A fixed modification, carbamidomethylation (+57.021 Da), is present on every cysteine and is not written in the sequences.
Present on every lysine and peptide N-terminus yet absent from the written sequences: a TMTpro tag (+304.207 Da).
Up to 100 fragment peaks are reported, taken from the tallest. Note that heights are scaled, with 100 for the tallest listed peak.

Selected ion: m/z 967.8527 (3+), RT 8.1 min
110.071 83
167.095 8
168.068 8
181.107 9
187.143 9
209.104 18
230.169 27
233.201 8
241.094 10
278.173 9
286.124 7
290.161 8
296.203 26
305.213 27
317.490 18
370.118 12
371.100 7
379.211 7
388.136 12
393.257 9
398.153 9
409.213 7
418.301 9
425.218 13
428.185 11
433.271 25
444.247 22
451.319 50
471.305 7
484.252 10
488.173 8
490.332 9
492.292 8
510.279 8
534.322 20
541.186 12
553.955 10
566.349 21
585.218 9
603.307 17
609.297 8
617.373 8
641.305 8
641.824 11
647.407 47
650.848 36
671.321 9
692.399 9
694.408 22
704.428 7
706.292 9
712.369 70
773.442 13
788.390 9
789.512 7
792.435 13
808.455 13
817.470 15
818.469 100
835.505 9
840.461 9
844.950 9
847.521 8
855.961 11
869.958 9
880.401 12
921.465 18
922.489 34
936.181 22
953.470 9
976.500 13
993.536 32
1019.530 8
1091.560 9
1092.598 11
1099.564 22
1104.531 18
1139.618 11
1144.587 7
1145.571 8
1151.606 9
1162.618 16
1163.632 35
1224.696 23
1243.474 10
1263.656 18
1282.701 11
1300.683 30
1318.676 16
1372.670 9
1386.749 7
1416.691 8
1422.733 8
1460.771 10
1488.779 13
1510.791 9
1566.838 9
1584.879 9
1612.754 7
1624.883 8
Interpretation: QTIGNS(-h2o)CGTIGLIHAVANNQDK
Estimated confidence: fairly high, 85%
Modifications: dehydration on S6
Chemical formula: C111[13C]14H207N33[15N]4O39S
Calculated mass: 2900.5424 Da
Precursor error: -2.1 ppm
Matched intensity: 49%
Backbone bonds with an ion: 17 of 21
From protein: Ubiquitin carboxyl-terminal hydrolase isozyme L1 (UCHL1, P09936)
Residues: 84-105
Organism: Homo sapiens
Stretches of unproven order: S6-G8, T9-I10, G11-L12
Fragment ions: 451.319 is y1; 566.349 is y2; 694.408 is y3; 808.455 is y4; 922.489 is y5; 993.536 is y6; 1092.598 is y7; 1163.632 is y8; 1300.683 is y9; 650.848 is y9^2+; 792.435 is y12^2+; 1099.564 is y18^2+; 433.271 is b1; 534.322 is b2; 647.407 is b3; 704.428 is b4; 818.469 is b5; 1104.531 is b8; 1318.676 is b10; 1488.779 is b12; 869.958 is b14^2+; 976.500 is y6-NH3; 1282.701 is y9-H2O; 1566.838 is y12-NH3; 840.461 is y13-NH3^2+; 181.107 is int HA-CO; 209.104 is int HA; 241.094 is int GNS(-h2o); 379.211 is int HAVA; 110.071 is H immonium; 305.213 is intact tag

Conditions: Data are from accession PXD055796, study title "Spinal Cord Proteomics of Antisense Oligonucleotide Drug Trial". Source species: Homo sapiens. The digesting enzyme was trypsin. Instrument: Orbitrap Astral; fragmentation: HCD.